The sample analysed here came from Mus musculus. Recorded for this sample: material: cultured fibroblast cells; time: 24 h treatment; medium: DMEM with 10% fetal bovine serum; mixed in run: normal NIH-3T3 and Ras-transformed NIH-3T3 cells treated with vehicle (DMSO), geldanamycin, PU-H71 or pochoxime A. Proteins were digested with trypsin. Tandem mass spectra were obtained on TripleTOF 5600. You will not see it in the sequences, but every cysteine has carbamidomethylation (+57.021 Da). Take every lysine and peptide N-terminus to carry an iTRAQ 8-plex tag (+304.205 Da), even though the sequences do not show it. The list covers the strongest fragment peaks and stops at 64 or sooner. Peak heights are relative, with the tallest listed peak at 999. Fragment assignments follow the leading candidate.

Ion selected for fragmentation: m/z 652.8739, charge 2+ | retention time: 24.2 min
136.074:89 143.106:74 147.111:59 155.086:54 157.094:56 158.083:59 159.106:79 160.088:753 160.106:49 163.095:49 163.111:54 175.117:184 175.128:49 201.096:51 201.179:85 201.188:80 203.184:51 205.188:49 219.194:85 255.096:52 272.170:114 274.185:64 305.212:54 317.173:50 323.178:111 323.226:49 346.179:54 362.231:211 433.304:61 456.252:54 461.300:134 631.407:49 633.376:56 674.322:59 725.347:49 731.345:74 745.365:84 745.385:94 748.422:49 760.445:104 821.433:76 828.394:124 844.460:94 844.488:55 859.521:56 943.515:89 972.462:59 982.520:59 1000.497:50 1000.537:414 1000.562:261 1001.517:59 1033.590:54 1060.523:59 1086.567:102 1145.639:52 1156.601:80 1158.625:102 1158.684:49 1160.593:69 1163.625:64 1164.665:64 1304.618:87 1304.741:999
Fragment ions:
175.117 → y1+ +R
745.385 → y7+
844.460 → y8+ +V
943.515 → y9+ +V
362.231 → b1+ +G
461.300 → b2+ +V
631.407 → b4+ +VA
760.445 → b5+ +E
859.521 → b6+ +V
433.304 → a2+
1304.741 → parent+
305.212 → cleaved tag
Possible identities:
#1 GVVAEVAAER | 0.99
PTMs: only the fixed ones
Chemical formula: C49[13C]7H97N16[15N]O18
Monoisotopic mass: 1303.7403 Da
Mass error: -5.4 ppm
Explained intensity: 31%
Bond coverage: 7 of 9
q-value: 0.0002
Source protein: Tumor necrosis factor alpha-induced protein 2 (Tnfaip2, Q61333)
Position in protein: 226-235
Taxon: Mus musculus
Residues the ladder does not order: A7-E9